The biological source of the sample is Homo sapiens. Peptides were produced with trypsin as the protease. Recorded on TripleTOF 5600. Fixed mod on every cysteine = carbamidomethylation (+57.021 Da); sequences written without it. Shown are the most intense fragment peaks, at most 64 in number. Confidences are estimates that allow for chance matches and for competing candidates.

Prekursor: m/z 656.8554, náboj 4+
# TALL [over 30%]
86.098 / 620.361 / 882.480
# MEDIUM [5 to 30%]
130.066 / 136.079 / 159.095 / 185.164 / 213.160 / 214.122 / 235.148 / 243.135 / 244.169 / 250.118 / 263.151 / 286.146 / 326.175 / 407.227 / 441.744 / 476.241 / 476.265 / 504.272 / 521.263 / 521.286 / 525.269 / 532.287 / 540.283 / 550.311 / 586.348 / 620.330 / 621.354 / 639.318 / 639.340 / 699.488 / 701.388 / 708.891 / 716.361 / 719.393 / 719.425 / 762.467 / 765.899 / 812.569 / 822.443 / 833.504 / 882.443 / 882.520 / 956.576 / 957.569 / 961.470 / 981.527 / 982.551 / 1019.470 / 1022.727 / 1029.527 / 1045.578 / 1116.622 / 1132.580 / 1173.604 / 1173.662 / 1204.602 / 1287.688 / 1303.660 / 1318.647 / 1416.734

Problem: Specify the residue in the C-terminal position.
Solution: That is lysine (K).

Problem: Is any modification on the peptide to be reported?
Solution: No, there is none to report.

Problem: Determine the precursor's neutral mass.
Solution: Using (m/z − 1.00728) × 4, the mass is 2623.392 Da.

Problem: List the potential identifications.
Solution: LVEGILHAPDAGWGNLVYVVNYPK (99%)

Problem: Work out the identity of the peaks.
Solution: imm(L/I) at 86.098, imm(Y) at 136.079, imm(W) at 159.095, a2 at 185.164, b2 at 213.160, int VN at 214.122, y2 at 244.169, y3 at 407.227, y7++ at 441.744, y4 at 521.263, y5 at 620.330, y6 at 719.425, b7 at 762.467, b15++ at 765.899, b16++ at 822.443, b8 at 833.504, y7 at 882.480, y8 at 981.527, b10 at 1045.578, b11 at 1116.622, b12 at 1173.604, b14 at 1416.734

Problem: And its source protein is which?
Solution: TAR DNA-binding protein 43 (TARDBP, Q13148), residues 56 to 79.

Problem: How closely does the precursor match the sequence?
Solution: We calculate m/z 656.8522, so the error is +4.8 ppm.